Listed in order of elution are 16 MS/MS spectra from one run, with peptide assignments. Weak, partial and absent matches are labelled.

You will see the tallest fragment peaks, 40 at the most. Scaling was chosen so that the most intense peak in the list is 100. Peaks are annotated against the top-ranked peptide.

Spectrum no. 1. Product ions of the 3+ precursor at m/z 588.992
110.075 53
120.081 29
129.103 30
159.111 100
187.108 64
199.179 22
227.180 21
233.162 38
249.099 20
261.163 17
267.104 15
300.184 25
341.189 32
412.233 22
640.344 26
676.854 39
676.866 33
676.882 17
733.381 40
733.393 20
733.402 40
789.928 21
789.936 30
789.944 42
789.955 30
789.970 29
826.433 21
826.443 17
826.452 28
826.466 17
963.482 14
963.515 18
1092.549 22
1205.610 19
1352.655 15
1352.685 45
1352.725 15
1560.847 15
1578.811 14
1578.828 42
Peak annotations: 341.19 [y3], 412.23 [y4], 640.34 [y6], 826.44 [y8], 963.52 [y9], 1092.55 [y10], 1205.61 [y11], 1352.69 [y12], 676.85 [y12^2+], 733.39 [y13^2+], 1578.83 [y14], 789.94 [y14^2+], 187.11 [b2], 300.18 [b3], 129.10 [y1-18], 1560.85 [y14-18], 159.11 [a2], 199.18 [internal-LL-28], 227.18 [internal-LL], 233.16 [internal-LF-28], 249.10 [internal-EH-18], 261.16 [internal-LF], 267.10 [internal-EH], 120.08 [imm F]
Best hit: SVLLFIEHSVEVAHGK [secure]

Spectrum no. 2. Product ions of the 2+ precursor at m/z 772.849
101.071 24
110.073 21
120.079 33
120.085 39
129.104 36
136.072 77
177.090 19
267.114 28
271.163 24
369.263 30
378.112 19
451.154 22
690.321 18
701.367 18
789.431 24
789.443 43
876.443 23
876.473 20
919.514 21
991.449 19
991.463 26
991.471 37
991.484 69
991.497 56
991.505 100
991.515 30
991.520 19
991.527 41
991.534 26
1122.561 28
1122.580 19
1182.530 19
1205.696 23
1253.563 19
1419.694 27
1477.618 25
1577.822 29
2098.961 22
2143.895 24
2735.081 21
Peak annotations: 177.09 [y2], 369.26 [b3], 789.44 [b6], 876.47 [b7], 991.50 [b8], 1122.56 [b9], 1253.56 [b10], 378.11 [internal-DMM], 120.08 [imm F]
Best hit: LVRSFWSDMMDSA [secure]

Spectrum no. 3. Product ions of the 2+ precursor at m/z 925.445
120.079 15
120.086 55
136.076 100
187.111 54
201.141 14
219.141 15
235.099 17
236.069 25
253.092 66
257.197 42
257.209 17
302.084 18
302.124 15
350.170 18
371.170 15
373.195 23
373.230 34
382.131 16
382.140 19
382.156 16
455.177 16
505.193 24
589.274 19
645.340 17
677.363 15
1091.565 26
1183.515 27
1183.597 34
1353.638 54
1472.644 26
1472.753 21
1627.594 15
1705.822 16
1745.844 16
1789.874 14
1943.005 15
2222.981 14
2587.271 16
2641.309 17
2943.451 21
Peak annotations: 187.11 [y2], 350.17 [y3], 1183.60 [y10], 253.09 [b2], 382.14 [b3], 1183.52 [b10], 1353.64 [b12], 120.08 [imm F], 136.08 [imm Y]
Best hit: DHEATLRCWALGFYPA [probable]

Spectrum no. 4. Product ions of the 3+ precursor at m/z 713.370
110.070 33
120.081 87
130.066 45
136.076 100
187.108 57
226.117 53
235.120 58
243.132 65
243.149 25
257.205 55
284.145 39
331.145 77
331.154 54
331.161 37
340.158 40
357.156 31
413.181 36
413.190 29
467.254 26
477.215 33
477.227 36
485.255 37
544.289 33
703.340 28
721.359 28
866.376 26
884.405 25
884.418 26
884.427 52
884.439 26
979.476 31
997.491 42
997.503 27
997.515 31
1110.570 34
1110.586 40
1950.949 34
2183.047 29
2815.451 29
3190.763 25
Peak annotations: 544.29 [y4], 235.12 [b2], 477.22 [b4], 721.36 [b6], 884.41 [b7], 997.49 [b8], 1110.57 [b9], 243.13 [y2-18], 331.15 [b3-18], 703.34 [b6-18], 866.38 [b7-18], 979.48 [b8-18], 226.12 [internal-QP], 284.15 [internal-PW], 340.16 [internal-PNQ], 357.16 [internal-PQM], 413.18 [internal-PWE], 485.26 [internal-KPQM], 110.07 [imm H], 120.08 [imm F], 136.08 [imm Y]
Best hit: HPNQPFYILKPQMPWEL [probable]

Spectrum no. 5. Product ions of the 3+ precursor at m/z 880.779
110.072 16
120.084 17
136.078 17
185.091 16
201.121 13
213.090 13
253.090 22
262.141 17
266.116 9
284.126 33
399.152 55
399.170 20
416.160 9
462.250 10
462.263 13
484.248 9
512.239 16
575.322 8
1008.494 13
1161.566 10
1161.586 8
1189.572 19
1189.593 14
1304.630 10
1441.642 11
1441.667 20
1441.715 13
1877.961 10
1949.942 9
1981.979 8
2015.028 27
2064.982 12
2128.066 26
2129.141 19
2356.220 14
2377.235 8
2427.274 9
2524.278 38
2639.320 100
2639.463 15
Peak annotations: 262.14 [y2], 462.25 [y4], 575.32 [y5], 1008.49 [y17^2+], 2129.14 [y18], 213.09 [b2], 284.13 [b3], 399.15 [b4], 512.24 [b5], 266.12 [b3-18], 185.09 [a2], 484.25 [a5], 416.16 [internal-YHD], 110.07 [imm H], 136.08 [imm Y]
Best hit: DPADIIHDFQRGLTAYHDISLDK [probable]

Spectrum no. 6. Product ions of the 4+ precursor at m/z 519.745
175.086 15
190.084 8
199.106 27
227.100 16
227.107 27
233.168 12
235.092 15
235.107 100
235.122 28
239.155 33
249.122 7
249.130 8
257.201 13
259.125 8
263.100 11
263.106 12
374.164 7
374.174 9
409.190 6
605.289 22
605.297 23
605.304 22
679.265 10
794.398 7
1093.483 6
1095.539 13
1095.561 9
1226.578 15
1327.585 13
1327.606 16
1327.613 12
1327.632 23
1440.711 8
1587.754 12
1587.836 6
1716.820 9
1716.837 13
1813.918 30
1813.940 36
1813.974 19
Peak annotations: 235.09 [y2], 1095.54 [y9], 1226.58 [y10], 1327.61 [y11], 1440.71 [y12], 1587.75 [y13], 794.40 [y13^2+], 1716.82 [y14], 1813.92 [y15], 605.30 [y15^3+], 263.10 [b2], 605.29 [y10-17^2+], 235.11 [a2], 199.11 [internal-PE-28], 227.11 [internal-PE], 374.17 [internal-FPE]
Best hit: DFPEFLTMMARKMKDTD [secure]

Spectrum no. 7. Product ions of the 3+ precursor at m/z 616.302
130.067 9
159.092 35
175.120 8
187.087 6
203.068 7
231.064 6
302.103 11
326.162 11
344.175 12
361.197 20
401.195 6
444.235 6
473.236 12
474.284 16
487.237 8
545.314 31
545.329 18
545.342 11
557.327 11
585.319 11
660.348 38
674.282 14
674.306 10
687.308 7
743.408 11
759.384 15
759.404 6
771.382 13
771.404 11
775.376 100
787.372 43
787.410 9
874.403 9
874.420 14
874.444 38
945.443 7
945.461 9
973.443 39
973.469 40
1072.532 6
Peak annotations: 175.12 [y1], 361.20 [y2], 474.28 [y3], 545.31 [y4], 660.35 [y5], 775.38 [y6], 874.44 [y7], 203.07 [b2], 674.28 [b5], 787.37 [b6], 973.44 [b7], 487.24 [b7^2+], 1072.53 [b8], 687.31 [b11^2+], 344.18 [y2-17], 759.38 [a6], 945.46 [a7], 231.06 [internal-DD], 302.10 [internal-DDA], 585.32 [internal-WREL], 159.09 [imm W]
Best hit: SDWRELWVDDAIWR [secure]

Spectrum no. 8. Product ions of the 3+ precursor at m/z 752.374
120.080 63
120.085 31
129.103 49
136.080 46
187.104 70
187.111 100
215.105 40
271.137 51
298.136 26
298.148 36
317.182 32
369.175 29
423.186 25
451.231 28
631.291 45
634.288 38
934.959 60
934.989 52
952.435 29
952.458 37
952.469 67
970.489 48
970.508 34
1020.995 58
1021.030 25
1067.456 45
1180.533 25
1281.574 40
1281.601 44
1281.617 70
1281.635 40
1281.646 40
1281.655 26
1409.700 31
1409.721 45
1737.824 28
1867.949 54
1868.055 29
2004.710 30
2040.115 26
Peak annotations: 952.46 [y7], 1067.46 [y8], 1180.53 [y9], 1281.62 [y10], 1409.70 [y11], 934.96 [y15^2+], 970.49 [y16^2+], 1021.00 [y17^2+], 215.11 [b2], 298.14 [b3-18], 369.18 [b4-18], 187.11 [a2], 120.08 [imm F]
Best hit: DVTAPNTFKTLDSWRDEFL [probable]

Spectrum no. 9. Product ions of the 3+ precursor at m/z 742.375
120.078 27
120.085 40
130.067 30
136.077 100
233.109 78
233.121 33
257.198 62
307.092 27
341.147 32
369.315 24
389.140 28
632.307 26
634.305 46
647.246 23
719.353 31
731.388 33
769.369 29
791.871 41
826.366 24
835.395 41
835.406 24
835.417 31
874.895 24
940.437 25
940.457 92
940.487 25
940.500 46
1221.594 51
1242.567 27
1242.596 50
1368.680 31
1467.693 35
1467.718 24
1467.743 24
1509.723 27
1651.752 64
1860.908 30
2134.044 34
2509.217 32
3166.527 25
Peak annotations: 233.11 [y2], 341.15 [b3], 1221.59 [b11], 1368.68 [b12], 1467.72 [b13], 791.87 [b14^2+], 835.40 [b15^2+], 940.46 [b17^2+], 1651.75 [b15-18], 826.37 [b15-18^2+], 874.90 [b16-18^2+], 120.08 [imm F]
Best hit: NPEGGPNWVRNFVDSPIIVD [probable]

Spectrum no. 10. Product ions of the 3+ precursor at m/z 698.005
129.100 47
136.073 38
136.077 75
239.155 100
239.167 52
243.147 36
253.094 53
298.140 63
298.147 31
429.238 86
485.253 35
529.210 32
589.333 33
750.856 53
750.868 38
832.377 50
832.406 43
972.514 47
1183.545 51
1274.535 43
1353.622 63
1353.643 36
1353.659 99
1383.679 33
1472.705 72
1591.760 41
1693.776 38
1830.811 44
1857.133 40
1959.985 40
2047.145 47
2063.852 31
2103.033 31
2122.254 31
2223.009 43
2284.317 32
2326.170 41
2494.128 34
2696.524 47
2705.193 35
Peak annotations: 429.24 [y4], 253.09 [b2], 1183.55 [b10], 1353.64 [b12], 750.86 [b13^2+], 832.38 [b14^2+], 1959.99 [y17-17], 298.14 [internal-PAE], 136.08 [imm Y]
Best hit: DHEATLRCWALGFYPAEI [probable]

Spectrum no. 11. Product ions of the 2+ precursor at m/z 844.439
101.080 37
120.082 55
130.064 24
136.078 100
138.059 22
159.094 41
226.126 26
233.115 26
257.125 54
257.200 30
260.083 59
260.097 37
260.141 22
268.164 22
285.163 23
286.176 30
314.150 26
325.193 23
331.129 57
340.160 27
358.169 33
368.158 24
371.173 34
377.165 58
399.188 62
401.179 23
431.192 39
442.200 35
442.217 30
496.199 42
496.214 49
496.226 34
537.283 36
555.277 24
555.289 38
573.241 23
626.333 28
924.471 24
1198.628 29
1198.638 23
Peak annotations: 233.12 [y2], 377.17 [y4], 286.18 [b3], 1198.63 [b12], 268.16 [b3-18], 555.29 [b5-18], 924.47 [b9-18], 159.09 [imm W]
Best hit: LATWTIQGAANALSGDV [probable]

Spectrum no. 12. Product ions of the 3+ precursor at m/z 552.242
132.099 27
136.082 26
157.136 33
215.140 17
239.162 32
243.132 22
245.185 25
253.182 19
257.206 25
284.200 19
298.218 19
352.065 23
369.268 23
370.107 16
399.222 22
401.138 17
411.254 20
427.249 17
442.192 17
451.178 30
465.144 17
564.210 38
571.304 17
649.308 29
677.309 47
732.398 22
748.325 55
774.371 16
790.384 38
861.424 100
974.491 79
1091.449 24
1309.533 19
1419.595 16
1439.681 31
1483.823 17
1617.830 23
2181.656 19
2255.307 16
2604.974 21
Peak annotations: 790.38 [b8], 861.42 [b9], 974.49 [b10]
Best hit: ADLAAYNAALSCNEND [uncertain]

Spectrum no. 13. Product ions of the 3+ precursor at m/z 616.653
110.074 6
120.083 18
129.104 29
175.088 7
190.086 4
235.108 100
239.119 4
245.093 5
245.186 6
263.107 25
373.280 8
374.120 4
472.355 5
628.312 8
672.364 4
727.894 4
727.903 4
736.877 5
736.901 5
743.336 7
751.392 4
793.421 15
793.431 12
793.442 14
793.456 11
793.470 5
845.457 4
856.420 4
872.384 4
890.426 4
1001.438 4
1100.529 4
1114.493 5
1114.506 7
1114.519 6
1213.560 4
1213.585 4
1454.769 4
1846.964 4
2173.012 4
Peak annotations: 245.19 [y2], 373.28 [y3], 472.36 [y4], 845.46 [y7], 672.36 [y11^2+], 736.88 [y12^2+], 793.43 [y13^2+], 263.11 [b2], 743.34 [b6], 890.43 [b7], 1454.77 [y12-18], 727.89 [y12-18^2+], 245.09 [b2-18], 872.38 [b7-18], 1100.53 [b9-18], 235.11 [a2], 374.12 [internal-DEE], 110.07 [imm H], 120.08 [imm F]
Best hit: DFLETHFLDEEVKLI [secure]

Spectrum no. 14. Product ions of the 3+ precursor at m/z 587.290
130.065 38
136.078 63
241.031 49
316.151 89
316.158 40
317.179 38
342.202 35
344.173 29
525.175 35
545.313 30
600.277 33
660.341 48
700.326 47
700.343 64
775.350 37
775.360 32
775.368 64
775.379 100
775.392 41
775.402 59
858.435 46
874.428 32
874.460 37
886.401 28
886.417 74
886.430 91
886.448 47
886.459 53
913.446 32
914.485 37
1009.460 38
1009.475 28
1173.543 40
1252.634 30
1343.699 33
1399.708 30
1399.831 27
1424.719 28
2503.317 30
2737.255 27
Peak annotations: 545.31 [y4], 660.34 [y5], 775.37 [y6], 874.43 [y7], 700.34 [b5], 886.42 [b6], 700.33 [b11^2+], 344.17 [y2-17]
Best hit: DWRELWVDDAIWR [secure]

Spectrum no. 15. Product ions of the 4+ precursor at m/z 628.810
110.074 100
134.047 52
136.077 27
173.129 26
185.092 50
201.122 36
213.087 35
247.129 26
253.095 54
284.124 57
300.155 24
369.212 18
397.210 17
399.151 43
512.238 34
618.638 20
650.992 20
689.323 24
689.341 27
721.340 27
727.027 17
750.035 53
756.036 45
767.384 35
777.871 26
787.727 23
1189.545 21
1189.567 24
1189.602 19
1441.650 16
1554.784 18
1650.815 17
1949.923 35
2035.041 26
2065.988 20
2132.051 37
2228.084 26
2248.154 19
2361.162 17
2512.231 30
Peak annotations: 134.05 [y1], 247.13 [y2], 767.38 [y20^3+], 213.09 [b2], 284.12 [b3], 399.15 [b4], 512.24 [b5], 1650.82 [b15], 650.99 [b17^3+], 2065.99 [b18], 689.32 [b18^3+], 727.03 [b19^3+], 756.04 [b20^3+], 2361.16 [b21-18], 185.09 [a2], 2512.23 [p], 173.13 [internal-IS-28], 201.12 [internal-IS], 253.10 [internal-HD], 300.16 [internal-ADI], 397.21 [internal-PADI], 110.07 [imm H], 136.08 [imm Y]
Best hit: DPADIIHDFQRGLTAYHDISLD [probable]

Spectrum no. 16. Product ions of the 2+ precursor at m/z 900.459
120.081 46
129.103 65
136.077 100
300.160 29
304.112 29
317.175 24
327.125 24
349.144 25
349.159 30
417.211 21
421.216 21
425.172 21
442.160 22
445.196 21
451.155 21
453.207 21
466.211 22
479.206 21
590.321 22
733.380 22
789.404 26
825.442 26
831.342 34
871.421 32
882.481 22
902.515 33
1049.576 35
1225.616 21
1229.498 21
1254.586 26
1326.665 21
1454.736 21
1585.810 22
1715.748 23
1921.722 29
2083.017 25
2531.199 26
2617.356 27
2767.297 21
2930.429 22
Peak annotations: 789.40 [y7], 902.52 [y8], 120.08 [imm F]
Best hit: AENFAEHVLRATNQIS [uncertain]

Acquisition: Organism: Homo sapiens. HLA-DQ-bound peptides were purified with an HLA-DQ-specific antibody from 16 HLA-homozygous B lymphoblastoid cell lines covering 14 frequent HLA-DQ molecules. The data were used to train and evaluate a peptide presentation predictor and to test whether trans-only HLA-DQ alpha/beta variants contribute to the HLA-DQ immunopeptidome. Each cell line's eluate was fractionated by reversed-phase HPLC, and each fraction was run separately. Sample conditions: run type: fraction series; strain: IHW09004; material: HLA-homozygous B lymphoblastoid cells; medium: RPMI with 15% fetal bovine serum and sodium pyruvate; extract: HLA-DQ-bound peptides (SPVL3 antibody affinity eluate); fraction: RP-HPLC fraction 26. These are peptides measured without any protease digest. Analysis was carried out on TripleTOF 5600.